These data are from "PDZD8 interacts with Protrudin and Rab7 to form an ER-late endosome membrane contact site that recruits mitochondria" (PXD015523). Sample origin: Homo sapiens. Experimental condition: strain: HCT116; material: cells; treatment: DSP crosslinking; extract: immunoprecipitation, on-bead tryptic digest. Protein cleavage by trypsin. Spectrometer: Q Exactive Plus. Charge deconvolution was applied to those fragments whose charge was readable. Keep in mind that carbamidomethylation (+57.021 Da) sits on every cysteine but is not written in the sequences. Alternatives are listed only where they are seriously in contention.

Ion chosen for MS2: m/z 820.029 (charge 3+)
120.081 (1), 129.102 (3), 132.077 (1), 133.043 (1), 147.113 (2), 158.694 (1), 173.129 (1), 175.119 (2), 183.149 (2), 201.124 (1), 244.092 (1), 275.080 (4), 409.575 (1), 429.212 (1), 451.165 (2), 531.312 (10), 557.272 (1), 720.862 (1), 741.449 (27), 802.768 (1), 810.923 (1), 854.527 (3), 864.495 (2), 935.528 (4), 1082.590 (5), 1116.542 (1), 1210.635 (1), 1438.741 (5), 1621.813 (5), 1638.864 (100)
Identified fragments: 741.449 -> y7, 531.312 -> y5, 275.080 -> b2, 129.102 -> y1-18, 854.527 -> y8, 147.113 -> y1, 120.081 -> immonium F, 133.043 -> immonium C(cam)
Call: NCSGTFCDACSTNELPLPSSIK [low, 60%]; else none of these [low, 40%]
Precursor neutral mass: 2457.065 Da